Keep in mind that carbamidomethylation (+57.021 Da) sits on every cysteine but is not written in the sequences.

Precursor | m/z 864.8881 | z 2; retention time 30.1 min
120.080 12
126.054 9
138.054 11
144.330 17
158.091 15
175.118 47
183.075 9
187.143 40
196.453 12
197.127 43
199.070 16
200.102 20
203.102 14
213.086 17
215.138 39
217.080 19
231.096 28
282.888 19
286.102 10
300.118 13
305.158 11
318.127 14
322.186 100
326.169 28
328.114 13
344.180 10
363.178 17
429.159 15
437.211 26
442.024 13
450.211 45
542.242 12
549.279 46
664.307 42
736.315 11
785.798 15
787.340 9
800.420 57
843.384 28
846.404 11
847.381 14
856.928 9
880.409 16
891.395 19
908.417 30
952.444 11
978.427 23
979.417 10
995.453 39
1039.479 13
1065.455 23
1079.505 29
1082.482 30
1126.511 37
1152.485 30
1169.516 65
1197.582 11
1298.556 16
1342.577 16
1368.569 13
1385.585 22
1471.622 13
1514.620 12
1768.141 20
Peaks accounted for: {"175.118": "y1+ +R", "363.178": "y3+ +GM", "450.211": "y4+ +S", "549.279": "y5+ +V", "664.307": "y6+ +D", "908.417": "y8+ +SR[Deamidated]", "995.453": "y9+ +S", "1082.482": "y10+ +S", "1169.516": "y11+ +S", "1298.556": "y12+ +E", "1385.585": "y13+ +S", "1514.620": "y14+ +E", "215.138": "b2+ +IT", "344.180": "b3+ +E", "1065.455": "b10+", "158.091": "y1-NH3+", "891.395": "y8-NH3+", "978.427": "y9-NH3+", "1152.485": "y11-NH3+", "1368.569": "y13-NH3+", "197.127": "b2-H2O+", "326.169": "b3-H2O+", "542.242": "b5-H2O+", "187.143": "a2+", "199.070": "internal ES-H2O", "203.102": "internal TE-CO", "213.086": "internal TE-H2O", "217.080": "internal ES", "231.096": "internal TE", "300.118": "internal TES-H2O", "318.127": "internal TES"}
Candidate: ITESESSSSR[Deamidated]DVSGMR (confidence 90%)
Elemental formula: C66H113N21O31S | Calculated mass: 1727.7632 Da | Error: -0.9 ppm | Backbone bonds with an ion: 12 of 15 | Precursor neutral mass: 1727.762 Da | Residues whose order the peaks leave open: I1-T2, S9-R10, G14-M15

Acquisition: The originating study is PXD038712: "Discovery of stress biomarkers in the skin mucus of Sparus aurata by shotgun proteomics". Sampled organism(s): Sparus aurata. Conditions of this sample: material: skin mucus; treatment: hypoxia. The digest was prepared with trypsin. Data acquired on Q Exactive.